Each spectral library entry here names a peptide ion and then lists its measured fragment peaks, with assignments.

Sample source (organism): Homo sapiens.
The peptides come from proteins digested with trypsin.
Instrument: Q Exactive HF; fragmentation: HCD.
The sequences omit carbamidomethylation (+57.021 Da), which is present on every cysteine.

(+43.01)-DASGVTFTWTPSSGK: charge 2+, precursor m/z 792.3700
120.0811	16	imm F
129.1029	10	y(1)-H2O
136.0764	8	?
159.0408	7	b(1)
159.0770	4	internal-AS
159.0925	5	imm W
201.1243	6	internal-VT
202.0828	5	a(2)
204.1353	7	y(2)
221.1293	5	?
230.0778	32	b(2)
281.0896	11	?
291.1657	11	y(3)
299.0996	25	b(3)-H2O
313.1155	5	?
317.1091	9	b(3)
338.1108	7	?
356.1204	73	b(4)-H2O
374.1309	29	b(4)
378.1996	10	y(4)
437.1614	7	?
457.2424	9	y(5)-H2O
465.1555	15	?
473.2006	13	b(5)
475.2516	100	y(5)
550.2473	5	?
556.2426	15	b(6)-H2O
558.2853	6	y(6)-H2O
574.2507	5	b(6)
576.2990	31	y(6)
578.2369	9	?
677.3102	11	?
762.3804	16	y(7)
863.4288	21	y(8)
938.4117	6	?
1010.4960	15	y(9)
1086.4789	5	?
1093.5337	7	y(10)-H2O
1111.5442	34	y(10)
1267.6511	5	y(12)
Chance of being right: 90%